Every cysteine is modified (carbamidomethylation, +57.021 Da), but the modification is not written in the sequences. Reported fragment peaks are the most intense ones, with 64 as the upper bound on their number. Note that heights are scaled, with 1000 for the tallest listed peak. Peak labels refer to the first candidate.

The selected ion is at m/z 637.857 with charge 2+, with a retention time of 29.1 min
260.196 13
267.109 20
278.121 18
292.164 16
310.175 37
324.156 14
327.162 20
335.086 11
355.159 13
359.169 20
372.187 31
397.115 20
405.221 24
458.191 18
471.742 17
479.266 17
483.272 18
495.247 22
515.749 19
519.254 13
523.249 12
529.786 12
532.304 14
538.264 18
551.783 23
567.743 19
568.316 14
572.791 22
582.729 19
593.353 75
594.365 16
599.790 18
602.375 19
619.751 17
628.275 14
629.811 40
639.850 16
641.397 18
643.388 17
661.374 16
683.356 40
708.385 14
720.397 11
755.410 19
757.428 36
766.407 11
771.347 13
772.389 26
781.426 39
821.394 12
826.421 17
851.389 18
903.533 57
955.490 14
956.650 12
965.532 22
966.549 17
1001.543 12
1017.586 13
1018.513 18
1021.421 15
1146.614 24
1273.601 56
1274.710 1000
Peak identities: y2 310.175; y8 903.533; y9 1017.586; y10 1146.614; b3 372.187; b7 781.426; b9 965.532; b9++ 483.272; y2-H2O 292.164; b3-NH3 355.159; precursor 1274.710
Best candidate: KENPNVVLAYK
Assignment confidence: 0.45
Close rivals: KENPNVVAIYK - 0.15

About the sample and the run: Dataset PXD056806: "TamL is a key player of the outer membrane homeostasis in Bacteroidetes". Source species: Flavobacterium johnsoniae. Proteins were proteolysed with trypsin. Instrument: timsTOF Pro.